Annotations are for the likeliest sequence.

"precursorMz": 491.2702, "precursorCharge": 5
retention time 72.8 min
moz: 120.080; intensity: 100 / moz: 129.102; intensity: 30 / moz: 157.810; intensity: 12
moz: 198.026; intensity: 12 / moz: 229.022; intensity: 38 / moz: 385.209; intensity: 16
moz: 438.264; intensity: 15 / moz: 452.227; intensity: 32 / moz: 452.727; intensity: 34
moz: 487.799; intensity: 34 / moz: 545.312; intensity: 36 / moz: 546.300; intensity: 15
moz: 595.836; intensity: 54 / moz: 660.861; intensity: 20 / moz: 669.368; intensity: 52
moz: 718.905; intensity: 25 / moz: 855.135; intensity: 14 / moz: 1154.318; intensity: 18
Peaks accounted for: 438.264 -> y7++; 487.799 -> y8++ +V; 545.312 -> y9++ +D; 595.836 -> y10++ +T; 669.368 -> y11++ +F; 718.905 -> y12++ +V; 452.227 -> b8++; 660.861 -> y11-NH3++; 120.080 -> F immonium; 452.727 -> b8++ 13C
Proposed peptide: KGTHFNFAIVFTDVKRPGYRV
Estimated confidence: 0.90
Other contenders: none
Formula: C115H174N32O28 | Calculated mass: 2451.3175 Da | Precursor error: -1.2 ppm | Explained intensity: 72% | Cleavages seen: 7 of 20 | Precursor neutral mass: 2451.315 Da

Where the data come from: Sample from Homo sapiens. The sample: material: frontal cortex; clinical group: Alzheimer's disease. The peptides come from proteins digested with Lys-N. Mass spectrometer Orbitrap Eclipse, fragmentation HCD.